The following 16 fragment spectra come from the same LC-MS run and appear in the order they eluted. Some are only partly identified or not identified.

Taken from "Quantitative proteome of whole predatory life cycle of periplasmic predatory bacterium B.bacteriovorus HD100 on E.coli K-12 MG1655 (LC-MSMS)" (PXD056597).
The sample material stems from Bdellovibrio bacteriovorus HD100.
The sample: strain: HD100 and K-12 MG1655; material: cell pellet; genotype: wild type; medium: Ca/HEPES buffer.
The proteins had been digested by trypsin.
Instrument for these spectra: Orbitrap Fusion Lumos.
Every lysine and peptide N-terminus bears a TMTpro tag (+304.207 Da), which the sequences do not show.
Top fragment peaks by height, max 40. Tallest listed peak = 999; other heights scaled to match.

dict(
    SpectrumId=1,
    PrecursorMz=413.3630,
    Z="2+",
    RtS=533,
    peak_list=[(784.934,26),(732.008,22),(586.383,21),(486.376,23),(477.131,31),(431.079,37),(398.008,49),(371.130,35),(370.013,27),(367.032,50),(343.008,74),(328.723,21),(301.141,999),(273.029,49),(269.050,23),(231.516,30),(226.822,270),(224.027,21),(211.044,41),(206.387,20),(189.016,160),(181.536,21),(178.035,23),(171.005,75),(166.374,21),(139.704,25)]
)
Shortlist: none found
Observed mass: 824.711 Da

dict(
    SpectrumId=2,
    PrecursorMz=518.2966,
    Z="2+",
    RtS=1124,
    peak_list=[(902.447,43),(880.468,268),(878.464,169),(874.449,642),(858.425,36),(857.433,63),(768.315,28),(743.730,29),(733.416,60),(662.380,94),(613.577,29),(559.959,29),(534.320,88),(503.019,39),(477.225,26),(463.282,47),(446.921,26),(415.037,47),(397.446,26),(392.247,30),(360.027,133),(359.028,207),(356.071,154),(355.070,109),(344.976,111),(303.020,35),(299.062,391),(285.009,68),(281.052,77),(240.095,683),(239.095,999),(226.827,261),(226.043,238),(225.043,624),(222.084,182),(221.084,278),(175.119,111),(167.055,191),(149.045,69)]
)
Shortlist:
#1 SAAQAQR (0.90)
Share of listed intensity explained: 6% | Cleavages seen: 6 of 6 | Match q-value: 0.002 | Observed mass: 1034.579 Da
Marked peaks: {"y1": 175.12, "b1": 392.25, "b2": 463.28, "b3": 534.32, "b4": 662.38, "b5": 733.42}

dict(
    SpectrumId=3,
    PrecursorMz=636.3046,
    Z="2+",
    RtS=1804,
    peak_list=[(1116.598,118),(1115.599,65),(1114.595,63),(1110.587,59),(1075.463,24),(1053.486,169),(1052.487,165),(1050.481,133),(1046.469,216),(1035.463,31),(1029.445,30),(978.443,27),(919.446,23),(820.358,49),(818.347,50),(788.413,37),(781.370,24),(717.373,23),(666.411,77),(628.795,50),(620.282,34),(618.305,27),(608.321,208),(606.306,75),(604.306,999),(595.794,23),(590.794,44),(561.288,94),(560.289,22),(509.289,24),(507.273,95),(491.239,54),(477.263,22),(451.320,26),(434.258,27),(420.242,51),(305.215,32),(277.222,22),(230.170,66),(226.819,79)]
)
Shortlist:
#1 M[Oxidation]AEEAMNR (0.90)
Share of listed intensity explained: 37% | Cleavages seen: 3 of 7 | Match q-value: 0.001 | Observed mass: 1270.595 Da
Marked peaks: {"intact tag": 305.22, "y4": 491.24, "precursor-CH4SO^2": 604.31, "y5": 620.28, "b4-CH4SO": 717.37, "b4": 781.37, "b5-CH4SO": 788.41, "y7": 820.36, "b6-CH4SO": 919.45}

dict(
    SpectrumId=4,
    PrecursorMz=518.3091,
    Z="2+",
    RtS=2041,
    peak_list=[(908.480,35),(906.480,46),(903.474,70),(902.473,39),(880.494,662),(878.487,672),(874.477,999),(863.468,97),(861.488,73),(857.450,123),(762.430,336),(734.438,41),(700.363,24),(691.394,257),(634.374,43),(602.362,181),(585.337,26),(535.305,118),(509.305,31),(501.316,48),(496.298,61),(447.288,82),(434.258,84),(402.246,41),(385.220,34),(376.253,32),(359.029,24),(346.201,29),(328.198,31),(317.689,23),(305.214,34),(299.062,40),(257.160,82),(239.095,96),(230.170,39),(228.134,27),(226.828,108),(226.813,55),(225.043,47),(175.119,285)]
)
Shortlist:
#1 ETVGAVR (0.99)
Share of listed intensity explained: 33% | Cleavages seen: 6 of 6 | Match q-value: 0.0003 | Observed mass: 1034.604 Da
Marked peaks: {"y1": 175.12, "internal VGA": 228.13, "y2-NH3": 257.16, "intact tag": 305.21, "y3-NH3": 328.20, "y4-NH3": 385.22, "y4": 402.25, "b1": 434.26, "y5": 501.32, "precursor-H2O^2": 509.31, "b2": 535.31, "y6-NH3": 585.34, "y6": 602.36, "b3": 634.37, "b4": 691.39, "a5": 734.44, "b5": 762.43}

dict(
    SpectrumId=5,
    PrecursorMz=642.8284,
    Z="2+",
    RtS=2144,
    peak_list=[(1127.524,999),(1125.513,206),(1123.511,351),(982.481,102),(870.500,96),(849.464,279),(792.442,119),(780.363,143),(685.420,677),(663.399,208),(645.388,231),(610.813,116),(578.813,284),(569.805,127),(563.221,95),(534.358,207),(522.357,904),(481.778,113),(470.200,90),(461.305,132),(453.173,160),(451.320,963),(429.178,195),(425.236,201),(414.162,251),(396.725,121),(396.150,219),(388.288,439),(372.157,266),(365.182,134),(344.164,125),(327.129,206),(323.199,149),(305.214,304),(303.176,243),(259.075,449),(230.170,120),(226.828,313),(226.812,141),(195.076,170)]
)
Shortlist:
#1 AEFSGGEQR (0.90)
Share of listed intensity explained: 7% | Cleavages seen: 2 of 8 | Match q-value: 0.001 | Observed mass: 1283.642 Da
Marked peaks: {"y2": 303.18, "intact tag": 305.21, "y7": 780.36, "b7": 982.48}

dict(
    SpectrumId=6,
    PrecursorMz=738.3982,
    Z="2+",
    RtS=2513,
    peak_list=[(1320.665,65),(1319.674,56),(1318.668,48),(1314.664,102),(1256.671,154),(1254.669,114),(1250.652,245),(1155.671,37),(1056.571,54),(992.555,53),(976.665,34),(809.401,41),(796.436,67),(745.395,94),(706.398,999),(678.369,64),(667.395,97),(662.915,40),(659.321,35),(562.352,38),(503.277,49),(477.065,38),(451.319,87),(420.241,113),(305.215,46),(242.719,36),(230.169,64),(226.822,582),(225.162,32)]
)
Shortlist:
#1 DM[Oxidation]IESEK (0.90)
Share of listed intensity explained: 46% | Cleavages seen: 4 of 6 | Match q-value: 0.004 | Observed mass: 1474.782 Da
Marked peaks: {"intact tag": 305.22, "b1": 420.24, "y1": 451.32, "b2-CH4SO": 503.28, "y2-H2O": 562.35, "y3": 667.40, "precursor-CH4SO^2": 706.40, "y4": 796.44, "b4": 809.40, "y6-CH4SO": 992.56}

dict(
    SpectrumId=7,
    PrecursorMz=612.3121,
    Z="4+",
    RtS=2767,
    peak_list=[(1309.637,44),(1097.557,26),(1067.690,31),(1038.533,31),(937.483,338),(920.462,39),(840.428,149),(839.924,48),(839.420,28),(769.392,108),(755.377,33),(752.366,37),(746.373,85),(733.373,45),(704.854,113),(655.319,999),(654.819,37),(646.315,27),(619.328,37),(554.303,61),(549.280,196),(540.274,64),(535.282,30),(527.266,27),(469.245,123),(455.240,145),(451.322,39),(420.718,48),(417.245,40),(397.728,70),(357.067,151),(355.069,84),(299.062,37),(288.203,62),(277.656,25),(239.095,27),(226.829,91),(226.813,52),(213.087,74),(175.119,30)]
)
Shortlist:
#1 RFADDTSPDVTPANTHELR (0.99)
Share of listed intensity explained: 82% | Cleavages seen: 12 of 18 | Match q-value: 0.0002 | Observed mass: 2445.219 Da
Marked peaks: {"y1": 175.12, "internal PD": 213.09, "y4^2": 277.66, "y2": 288.20, "b4^2": 397.73, "y3": 417.25, "y7^2": 420.72, "b5^2": 455.24, "y8^2": 469.25, "b7-H2O^2": 540.27, "b7^2": 549.28, "y4": 554.30, "b9-H2O^2": 646.32, "b9^2": 655.32, "b10^2": 704.85, "b11-H2O^2": 746.37, "y6-NH3": 752.37, "b11^2": 755.38, "y6": 769.39, "b13^2": 839.42, "b13^2+i": 839.92, "y7": 840.43, "y8-NH3": 920.46, "y8": 937.48, "y9": 1038.53, "b7": 1097.56, "b9": 1309.64}

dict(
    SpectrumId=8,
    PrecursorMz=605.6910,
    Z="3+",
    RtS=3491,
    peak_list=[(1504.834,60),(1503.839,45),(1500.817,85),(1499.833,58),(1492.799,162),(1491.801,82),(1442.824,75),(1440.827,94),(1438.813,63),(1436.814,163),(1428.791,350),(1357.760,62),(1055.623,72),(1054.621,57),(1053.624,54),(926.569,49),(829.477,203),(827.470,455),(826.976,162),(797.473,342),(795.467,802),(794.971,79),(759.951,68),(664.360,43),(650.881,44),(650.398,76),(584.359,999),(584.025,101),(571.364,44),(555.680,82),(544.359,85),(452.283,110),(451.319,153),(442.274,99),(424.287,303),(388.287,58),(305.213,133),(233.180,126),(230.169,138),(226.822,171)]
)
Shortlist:
#1 FM[Oxidation]EGFKK (0.90)
Share of listed intensity explained: 28% | Cleavages seen: 3 of 6 | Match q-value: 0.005 | Observed mass: 1814.051 Da
Marked peaks: {"intact tag": 305.21, "a1": 424.29, "y1": 451.32, "b1": 452.28, "y4^2": 544.36, "precursor-CH4SO^3": 584.36, "b3-CH4SO": 664.36}

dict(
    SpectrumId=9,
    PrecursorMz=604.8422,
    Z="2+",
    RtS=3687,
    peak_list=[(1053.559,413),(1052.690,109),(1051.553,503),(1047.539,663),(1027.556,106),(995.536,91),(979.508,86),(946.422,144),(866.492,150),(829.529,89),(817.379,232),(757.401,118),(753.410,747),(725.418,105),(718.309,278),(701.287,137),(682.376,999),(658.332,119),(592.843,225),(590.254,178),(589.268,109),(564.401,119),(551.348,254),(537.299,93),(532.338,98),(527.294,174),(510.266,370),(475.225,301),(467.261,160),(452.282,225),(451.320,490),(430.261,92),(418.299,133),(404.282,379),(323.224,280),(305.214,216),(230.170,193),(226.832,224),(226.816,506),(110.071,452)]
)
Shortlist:
#1 FVMPPGTR (0.60)
Observed mass: 1207.670 Da
Marked peaks: {"intact tag": 305.21, "b1": 452.28, "y5-NH3": 510.27, "y5": 527.29, "b2": 551.35, "y6": 658.33, "y7": 757.40}

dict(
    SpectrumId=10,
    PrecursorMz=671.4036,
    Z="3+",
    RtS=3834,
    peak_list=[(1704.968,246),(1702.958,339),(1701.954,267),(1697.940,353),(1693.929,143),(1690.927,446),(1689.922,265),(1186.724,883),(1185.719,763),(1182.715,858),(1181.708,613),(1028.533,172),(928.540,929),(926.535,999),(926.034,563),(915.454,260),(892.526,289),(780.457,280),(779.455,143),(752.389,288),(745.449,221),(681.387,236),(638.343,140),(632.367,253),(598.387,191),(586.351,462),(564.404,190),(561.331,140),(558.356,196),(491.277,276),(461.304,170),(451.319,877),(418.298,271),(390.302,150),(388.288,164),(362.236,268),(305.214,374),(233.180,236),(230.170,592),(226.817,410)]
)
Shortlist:
#1 GEFNYLTKK (0.99)
Share of listed intensity explained: 18% | Cleavages seen: 7 of 8 | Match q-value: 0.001 | Observed mass: 2011.189 Da
Marked peaks: {"intact tag": 305.21, "b1": 362.24, "y1": 451.32, "b2": 491.28, "b3": 638.34, "b4": 752.39, "b5": 915.45, "b6": 1028.53}

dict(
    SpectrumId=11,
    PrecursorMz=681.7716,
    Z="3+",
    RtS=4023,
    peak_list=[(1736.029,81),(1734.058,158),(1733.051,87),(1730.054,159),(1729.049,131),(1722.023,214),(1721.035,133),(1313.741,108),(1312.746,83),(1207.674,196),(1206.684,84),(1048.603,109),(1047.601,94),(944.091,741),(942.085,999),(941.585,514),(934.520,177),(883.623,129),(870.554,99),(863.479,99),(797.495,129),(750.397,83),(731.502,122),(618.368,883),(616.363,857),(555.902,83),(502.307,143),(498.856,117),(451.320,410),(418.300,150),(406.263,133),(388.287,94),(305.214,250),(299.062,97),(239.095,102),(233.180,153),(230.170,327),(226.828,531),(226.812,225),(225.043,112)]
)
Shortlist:
#1 TQESLALLKK (0.90)
Share of listed intensity explained: 17% | Cleavages seen: 7 of 9 | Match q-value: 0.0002 | Observed mass: 2042.293 Da
Marked peaks: {"intact tag": 305.21, "b1": 406.26, "y1": 451.32, "y3^2": 498.86, "b4": 750.40, "b5": 863.48, "y2": 883.62, "b6": 934.52, "b7": 1047.60, "b7+i": 1048.60}

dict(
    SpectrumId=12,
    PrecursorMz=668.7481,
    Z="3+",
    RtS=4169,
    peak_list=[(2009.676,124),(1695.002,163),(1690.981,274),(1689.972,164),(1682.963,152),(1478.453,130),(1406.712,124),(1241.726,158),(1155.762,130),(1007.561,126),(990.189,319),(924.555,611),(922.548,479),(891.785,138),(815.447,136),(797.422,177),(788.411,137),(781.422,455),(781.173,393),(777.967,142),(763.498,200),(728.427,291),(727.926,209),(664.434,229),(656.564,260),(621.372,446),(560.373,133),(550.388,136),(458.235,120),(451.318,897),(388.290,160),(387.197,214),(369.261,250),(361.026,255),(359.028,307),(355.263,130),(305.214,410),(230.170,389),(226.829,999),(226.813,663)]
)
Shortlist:
#1 KLFEDVNVK (0.99)
Share of listed intensity explained: 30% | Cleavages seen: 6 of 8 | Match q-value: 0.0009 | Observed mass: 2003.222 Da
Marked peaks: {"intact tag": 305.21, "b1^2": 369.26, "y1": 451.32, "y2": 550.39, "b5^2": 621.37, "y3": 664.43, "b7^2": 727.93, "b7^2+i": 728.43, "y4": 763.50, "y6": 1007.56, "b5": 1241.73}

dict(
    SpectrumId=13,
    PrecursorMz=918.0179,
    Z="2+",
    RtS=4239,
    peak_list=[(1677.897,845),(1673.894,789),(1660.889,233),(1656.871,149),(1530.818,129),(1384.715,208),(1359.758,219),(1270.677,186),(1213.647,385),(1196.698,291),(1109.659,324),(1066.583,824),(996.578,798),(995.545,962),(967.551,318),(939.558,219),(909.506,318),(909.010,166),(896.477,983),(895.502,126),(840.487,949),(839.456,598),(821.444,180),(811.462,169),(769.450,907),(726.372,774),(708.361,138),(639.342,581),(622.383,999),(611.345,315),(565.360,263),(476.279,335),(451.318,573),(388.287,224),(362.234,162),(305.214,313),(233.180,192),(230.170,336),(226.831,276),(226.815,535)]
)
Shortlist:
#1 GNYSLGVAFGNK (0.99)
Share of listed intensity explained: 78% | Cleavages seen: 11 of 11 | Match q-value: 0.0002 | Observed mass: 1834.021 Da
Marked peaks: {"intact tag": 305.21, "b1": 362.23, "y1": 451.32, "b2": 476.28, "y2": 565.36, "a3": 611.35, "y3": 622.38, "b3": 639.34, "b4-H2O": 708.36, "b4": 726.37, "y4": 769.45, "a5": 811.46, "b5-H2O": 821.44, "b5": 839.46, "y5": 840.49, "b6": 896.48, "precursor-H2O^2": 909.01, "precursor-NH3^2": 909.51, "y6": 939.56, "a7": 967.55, "b7": 995.55, "y7": 996.58, "b8": 1066.58, "y8": 1109.66, "y9": 1196.70, "b9": 1213.65, "b10": 1270.68, "y10": 1359.76, "b11": 1384.72}

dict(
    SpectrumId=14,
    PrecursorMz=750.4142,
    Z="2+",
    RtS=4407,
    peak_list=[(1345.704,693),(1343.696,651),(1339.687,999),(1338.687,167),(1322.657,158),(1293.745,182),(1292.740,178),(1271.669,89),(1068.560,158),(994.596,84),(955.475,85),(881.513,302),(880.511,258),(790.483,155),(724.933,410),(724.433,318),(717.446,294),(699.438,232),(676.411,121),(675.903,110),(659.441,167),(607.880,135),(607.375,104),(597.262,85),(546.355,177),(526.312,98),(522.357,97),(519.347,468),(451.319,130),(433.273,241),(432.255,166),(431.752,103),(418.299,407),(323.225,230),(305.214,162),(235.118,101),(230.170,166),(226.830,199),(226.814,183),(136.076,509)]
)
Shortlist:
#1 QLLMISGYDR (0.90)
Share of listed intensity explained: 16% | Cleavages seen: 5 of 9 | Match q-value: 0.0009 | Observed mass: 1498.814 Da
Marked peaks: {"immonium Y": 136.08, "intact tag": 305.21, "b1": 433.27, "b2": 546.36, "y5": 597.26, "b3": 659.44, "b4": 790.48}

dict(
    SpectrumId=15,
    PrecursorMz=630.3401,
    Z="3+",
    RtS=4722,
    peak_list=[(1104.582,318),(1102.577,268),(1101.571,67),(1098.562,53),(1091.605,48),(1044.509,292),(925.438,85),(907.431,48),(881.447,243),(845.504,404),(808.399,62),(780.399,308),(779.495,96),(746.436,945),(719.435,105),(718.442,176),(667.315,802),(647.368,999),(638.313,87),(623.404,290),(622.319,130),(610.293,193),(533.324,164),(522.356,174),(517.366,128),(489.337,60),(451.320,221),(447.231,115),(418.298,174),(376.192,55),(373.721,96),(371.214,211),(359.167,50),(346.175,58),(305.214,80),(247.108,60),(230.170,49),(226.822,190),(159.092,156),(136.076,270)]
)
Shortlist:
#1 LDNVVYTLGYANSR (0.99)
Share of listed intensity explained: 64% | Cleavages seen: 11 of 13 | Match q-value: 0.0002 | Observed mass: 1887.998 Da
Marked peaks: {"immonium Y": 136.08, "intact tag": 305.21, "y3-NH3": 359.17, "y3": 376.19, "b1": 418.30, "y4": 447.23, "b2": 533.32, "y5": 610.29, "b3": 647.37, "y6": 667.32, "a4": 718.44, "b4": 746.44, "y7": 780.40, "b5": 845.50, "y8": 881.45, "y9": 1044.51, "b7-H2O": 1091.61}

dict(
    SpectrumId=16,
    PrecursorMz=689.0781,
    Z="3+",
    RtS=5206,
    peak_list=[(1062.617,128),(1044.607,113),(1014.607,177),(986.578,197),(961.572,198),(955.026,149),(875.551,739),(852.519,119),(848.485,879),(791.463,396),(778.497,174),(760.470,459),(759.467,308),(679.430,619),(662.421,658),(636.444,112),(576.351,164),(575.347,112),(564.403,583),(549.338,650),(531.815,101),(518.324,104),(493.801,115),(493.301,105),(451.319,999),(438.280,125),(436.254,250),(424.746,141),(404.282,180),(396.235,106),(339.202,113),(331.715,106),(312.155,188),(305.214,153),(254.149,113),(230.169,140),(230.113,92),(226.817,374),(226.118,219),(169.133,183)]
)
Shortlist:
#1 MLIEGLTQPVDLK (0.99)
Share of listed intensity explained: 70% | Cleavages seen: 12 of 12 | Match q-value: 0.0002 | Observed mass: 2064.212 Da
Marked peaks: {"internal QP": 226.12, "internal TQ": 230.11, "intact tag": 305.21, "internal PVD": 312.16, "b1": 436.25, "y5^2": 438.28, "y1": 451.32, "y6-H2O^2": 493.30, "y6-H2O^2+i": 493.80, "b2": 549.34, "y2": 564.40, "b3": 662.42, "y3": 679.43, "y4": 778.50, "b4": 791.46, "b5": 848.49, "y5": 875.55, "b6": 961.57, "y6-NH3": 986.58, "b7-H2O": 1044.61, "b7": 1062.62}